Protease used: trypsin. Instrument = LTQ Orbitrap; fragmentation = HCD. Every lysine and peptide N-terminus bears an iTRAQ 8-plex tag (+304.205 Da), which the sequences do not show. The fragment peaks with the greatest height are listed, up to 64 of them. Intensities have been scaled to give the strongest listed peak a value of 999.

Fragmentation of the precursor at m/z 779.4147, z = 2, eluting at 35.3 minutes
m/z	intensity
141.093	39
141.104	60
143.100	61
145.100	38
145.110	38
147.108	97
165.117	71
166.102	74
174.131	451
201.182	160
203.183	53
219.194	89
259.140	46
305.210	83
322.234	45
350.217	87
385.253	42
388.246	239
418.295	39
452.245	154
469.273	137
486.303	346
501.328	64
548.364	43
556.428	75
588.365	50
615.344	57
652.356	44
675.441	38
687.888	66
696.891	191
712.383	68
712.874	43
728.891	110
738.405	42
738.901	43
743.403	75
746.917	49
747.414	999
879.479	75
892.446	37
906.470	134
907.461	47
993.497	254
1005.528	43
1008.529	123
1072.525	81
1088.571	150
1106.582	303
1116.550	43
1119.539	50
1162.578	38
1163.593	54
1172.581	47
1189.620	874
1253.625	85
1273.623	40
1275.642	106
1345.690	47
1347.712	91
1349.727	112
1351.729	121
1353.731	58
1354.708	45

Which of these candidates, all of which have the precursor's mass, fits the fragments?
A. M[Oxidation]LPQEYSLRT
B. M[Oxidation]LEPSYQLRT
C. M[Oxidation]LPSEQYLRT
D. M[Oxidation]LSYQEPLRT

D - M[Oxidation]LSYQEPLRT.

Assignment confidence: very high
Assigned peaks: y4 = 486.303, y5 = 615.344, y6 = 743.403, y7 = 906.470, y8 = 993.497, y9 = 1106.582, b1 = 452.245, b6 = 1072.525, y2-NH3 = 259.140, y4-NH3 = 469.273, y9-H2O = 1088.571, b3-CH4SO = 588.365, b5-CH4SO = 879.479, b6-CH4SO = 1008.529, precursor-CH4SO²⁺ = 747.414, cleaved tag = 305.210